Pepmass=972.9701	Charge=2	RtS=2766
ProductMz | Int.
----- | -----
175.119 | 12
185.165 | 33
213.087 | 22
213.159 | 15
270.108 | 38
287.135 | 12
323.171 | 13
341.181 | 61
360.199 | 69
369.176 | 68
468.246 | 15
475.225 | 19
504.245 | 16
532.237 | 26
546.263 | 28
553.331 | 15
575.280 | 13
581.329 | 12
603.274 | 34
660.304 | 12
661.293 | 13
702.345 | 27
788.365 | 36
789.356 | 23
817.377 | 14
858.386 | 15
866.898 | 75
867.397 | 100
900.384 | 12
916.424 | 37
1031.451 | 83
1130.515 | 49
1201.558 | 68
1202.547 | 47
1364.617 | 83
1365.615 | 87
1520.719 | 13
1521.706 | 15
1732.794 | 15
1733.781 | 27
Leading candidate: VLPDGVYAVDQGANAN[+0.9840]GQR
Assignment confidence: confident, 99%
Could also be: n/a
Modified residues: deamidation on N16; Error: -4.1 ppm; Explained intensity: 78%; Bonds covered: 13 of 18; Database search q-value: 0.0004; Taxon: Paracoccus denitrificans; Order not fixed by the main ion series: V1-L2, P3-D4, G5-V6, G12-A13, G17-Q18
Ion assignments:
y1 175.119
y3 360.199
y4 475.225
y5 546.263
y6 660.304
y8 788.365
y9 916.424
y10 1031.451
y11 1130.515
y12 1201.558
y13 1364.617
y15 1520.719
y17 1732.794
y17^2 866.898
b2 213.159
b6 581.329
y17-17^2 858.386
a2 185.165
a6 553.331
internal-PD 213.087
internal-PDG 270.108
internal-PDGV 369.176
internal-PDGVY 532.237
internal-PDGVYA 603.274
y17^2+i 867.397
y13+i 1365.615

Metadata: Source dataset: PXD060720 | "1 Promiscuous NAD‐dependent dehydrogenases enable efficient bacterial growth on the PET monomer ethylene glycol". The sample derives from Paracoccus denitrificans SD1. Experimental condition: material: cells. The digesting enzyme was trypsin. Tandem mass spectra were obtained on Orbitrap Exploris 480 by means of HCD fragmentation.